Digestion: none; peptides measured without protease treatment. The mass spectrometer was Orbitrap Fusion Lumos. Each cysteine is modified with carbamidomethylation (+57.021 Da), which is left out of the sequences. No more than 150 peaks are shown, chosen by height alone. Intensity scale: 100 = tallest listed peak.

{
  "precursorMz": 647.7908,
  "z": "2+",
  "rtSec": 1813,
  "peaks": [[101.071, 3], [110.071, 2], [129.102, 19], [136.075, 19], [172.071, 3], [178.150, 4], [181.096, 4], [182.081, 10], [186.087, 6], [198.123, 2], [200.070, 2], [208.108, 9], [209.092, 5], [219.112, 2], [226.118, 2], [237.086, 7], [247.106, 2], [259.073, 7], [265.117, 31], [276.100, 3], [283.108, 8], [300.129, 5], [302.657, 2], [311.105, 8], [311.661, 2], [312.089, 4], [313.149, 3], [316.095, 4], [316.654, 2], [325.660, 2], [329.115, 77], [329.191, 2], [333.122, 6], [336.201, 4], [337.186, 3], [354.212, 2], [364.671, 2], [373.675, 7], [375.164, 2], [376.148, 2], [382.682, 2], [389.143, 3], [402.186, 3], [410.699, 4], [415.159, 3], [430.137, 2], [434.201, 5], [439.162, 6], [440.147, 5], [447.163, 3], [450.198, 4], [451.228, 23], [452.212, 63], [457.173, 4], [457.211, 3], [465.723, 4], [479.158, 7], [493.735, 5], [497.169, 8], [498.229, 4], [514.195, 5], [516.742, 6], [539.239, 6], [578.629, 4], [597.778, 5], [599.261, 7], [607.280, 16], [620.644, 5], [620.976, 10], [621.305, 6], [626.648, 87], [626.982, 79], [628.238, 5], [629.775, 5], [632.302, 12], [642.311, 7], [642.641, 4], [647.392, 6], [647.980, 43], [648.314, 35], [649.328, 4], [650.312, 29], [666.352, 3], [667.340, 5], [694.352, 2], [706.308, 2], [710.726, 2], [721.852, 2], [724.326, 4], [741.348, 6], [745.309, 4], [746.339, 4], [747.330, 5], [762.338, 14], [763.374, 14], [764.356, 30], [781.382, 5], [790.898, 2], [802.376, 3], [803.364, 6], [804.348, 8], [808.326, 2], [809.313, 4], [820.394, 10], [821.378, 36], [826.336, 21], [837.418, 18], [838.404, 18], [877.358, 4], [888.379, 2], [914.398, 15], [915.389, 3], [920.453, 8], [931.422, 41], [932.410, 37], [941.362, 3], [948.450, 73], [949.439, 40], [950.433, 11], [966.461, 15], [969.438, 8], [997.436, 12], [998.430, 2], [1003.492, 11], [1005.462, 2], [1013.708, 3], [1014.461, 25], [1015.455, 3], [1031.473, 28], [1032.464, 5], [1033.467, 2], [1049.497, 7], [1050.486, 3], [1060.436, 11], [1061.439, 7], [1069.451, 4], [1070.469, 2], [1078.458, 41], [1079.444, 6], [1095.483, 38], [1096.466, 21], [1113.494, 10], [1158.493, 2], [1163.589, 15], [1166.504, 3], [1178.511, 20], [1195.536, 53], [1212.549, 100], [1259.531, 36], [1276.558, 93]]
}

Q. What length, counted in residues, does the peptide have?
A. Its length is 11 residues.

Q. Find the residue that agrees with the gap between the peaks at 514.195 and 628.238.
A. Measured gap 114.043 versus residue mass 114.043: a match to asparagine (N).

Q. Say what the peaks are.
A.
y(1): 182.081
y(2): 329.115
y(3): 457.173
y(4): 514.195
y(5): 628.238
y(7): 826.336
y(8): 941.362
y(9): 1069.451
y(10): 1166.504
b(2): 226.118
b(3): 354.212
b(6): 667.340
b(7): 781.382
b(8): 838.404
b(9): 966.461
b(10): 1113.494
y(2)-CH4SO: 265.117
y(2)-H2O: 311.105
y(3)-H2O: 439.162
y(3)-NH3: 440.147
y(4)-CH4SO: 450.198
y(4)-NH3: 497.169
y(7)-CH4SO: 762.338
y(7)-H2O: 808.326
y(7)-NH3: 809.313
y(9)-CH4SO: 1005.462
b(2)-H2O: 208.108
b(2)-NH3: 209.092
b(3)-H2O: 336.201
b(3)-NH3: 337.186
b(4)-H2O: 451.228
b(4)-NH3: 452.212
b(6)-NH3: 650.312
b(6)-NH3²⁺: 325.660
b(7)-H2O: 763.374
b(7)-NH3: 764.356
b(7)-NH3²⁺: 382.682
b(8)-H2O: 820.394
b(8)-NH3: 821.378
b(8)-H2O²⁺: 410.699
b(9)-H2O: 948.450
b(9)-NH3: 949.439
b(10)-CH4SO: 1049.497
b(10)-H2O: 1095.483
b(10)-NH3: 1096.466
a(1): 101.071
a(2): 198.123
internal NGQ: 300.129
internal PTN: 313.149
internal GQM[+15.9949]: 333.122
internal NGQM[+15.9949]: 447.163
internal PTNGQ: 498.229
Y immonium: 136.075

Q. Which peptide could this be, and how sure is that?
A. QPKDPTNGQM[+15.9949]Y, probability 99%